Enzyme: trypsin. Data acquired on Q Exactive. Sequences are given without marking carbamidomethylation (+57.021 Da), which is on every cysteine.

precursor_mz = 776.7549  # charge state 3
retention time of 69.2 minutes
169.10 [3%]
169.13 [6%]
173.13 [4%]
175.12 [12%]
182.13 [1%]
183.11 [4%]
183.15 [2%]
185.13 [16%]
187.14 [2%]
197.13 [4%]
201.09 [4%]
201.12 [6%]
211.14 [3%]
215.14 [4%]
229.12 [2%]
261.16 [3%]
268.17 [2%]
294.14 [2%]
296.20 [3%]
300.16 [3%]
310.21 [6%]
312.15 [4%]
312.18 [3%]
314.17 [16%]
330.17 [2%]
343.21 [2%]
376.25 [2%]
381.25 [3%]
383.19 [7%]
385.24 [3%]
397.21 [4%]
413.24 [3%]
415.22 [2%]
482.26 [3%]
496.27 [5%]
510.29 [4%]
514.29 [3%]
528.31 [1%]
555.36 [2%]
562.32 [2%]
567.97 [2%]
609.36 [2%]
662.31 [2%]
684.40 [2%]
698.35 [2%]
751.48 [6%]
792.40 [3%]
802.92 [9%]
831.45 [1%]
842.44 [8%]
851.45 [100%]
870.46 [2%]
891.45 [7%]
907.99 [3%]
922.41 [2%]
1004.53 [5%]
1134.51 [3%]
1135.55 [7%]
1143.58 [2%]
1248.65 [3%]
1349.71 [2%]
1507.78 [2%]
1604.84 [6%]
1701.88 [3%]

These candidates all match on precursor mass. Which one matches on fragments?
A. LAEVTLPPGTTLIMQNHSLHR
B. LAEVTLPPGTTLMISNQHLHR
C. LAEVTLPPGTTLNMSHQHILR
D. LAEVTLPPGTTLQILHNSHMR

The peptide is LAEVTLPPGTTLMISNQHLHR (B). Matched ions (b and y): 15 for A, 17 for B, 13 for C and 13 for D.

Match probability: 99%
Annotated peaks:
  173.13 int VT-CO
  175.12 y1
  183.11 int VT-H2O
  183.15 int LP-CO
  185.13 b2
  187.14 int TL-CO
  197.13 int TL-H2O
  201.09 int AE
  201.12 int VT
  211.14 int LP
  215.14 int TL
  229.12 int EV
  300.16 int AEV
  312.15 int EVT-H2O
  312.18 y2
  314.17 b3
  330.17 int EVT
  385.24 a4
  413.24 b4
  496.27 b5-H2O
  514.29 b5
  562.32 y4
  609.36 b6-H2O
  802.92 y14^2
  842.44 y15-H2O^2
  851.45 y15^2
  891.45 y7
  907.99 y16^2
  1004.53 y8
  1248.65 y10
  1349.71 y11
  1507.78 y13
  1604.84 y14
  1701.88 y15